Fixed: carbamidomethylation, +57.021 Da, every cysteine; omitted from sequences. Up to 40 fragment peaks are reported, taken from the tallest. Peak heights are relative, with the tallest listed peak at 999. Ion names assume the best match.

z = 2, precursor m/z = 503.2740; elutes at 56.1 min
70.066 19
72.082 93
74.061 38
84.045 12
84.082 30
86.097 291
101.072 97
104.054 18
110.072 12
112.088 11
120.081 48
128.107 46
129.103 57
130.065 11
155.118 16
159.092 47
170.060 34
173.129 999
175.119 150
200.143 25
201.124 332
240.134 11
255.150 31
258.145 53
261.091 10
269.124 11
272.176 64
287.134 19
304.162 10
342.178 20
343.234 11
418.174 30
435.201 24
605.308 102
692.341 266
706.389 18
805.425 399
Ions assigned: 173.129: a2 | 805.425: y7 | 201.124: b2 | 86.097: imm L/I | 692.341: y6 | 175.119: y1 | 605.308: y5 | 72.082: imm V | 258.145: internal LSG | 74.061: a1 | 418.174: y3-NH3 | 435.201: y3 | 287.134: y2-NH3 | 104.054: imm M | 84.045: imm E-H2O | 240.134: internal LSG-H2O | 112.088: imm R-NH3 | 304.162: y2 | 261.091: internal ME
Candidates, best first:
1) TVLSGLMER, probability 99%
Mass error: +1.0 ppm | Neutral mass: 1004.533 Da

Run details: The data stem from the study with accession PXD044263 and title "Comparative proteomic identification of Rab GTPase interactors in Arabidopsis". The sample derives from Arabidopsis thaliana. Experimental condition: strain: Col-0; material: roots; treatment: naphthyl acetic acid; dose: 5 µM; time: 3 days after treatment (17 days growth); medium: 0.3x Murashige and Skoog, 1% sucrose, liquid; extract: anti-GFP co-immunoprecipitation of crosslinked microsomes. The protease used was trypsin. Instrument for these spectra: Q Exactive.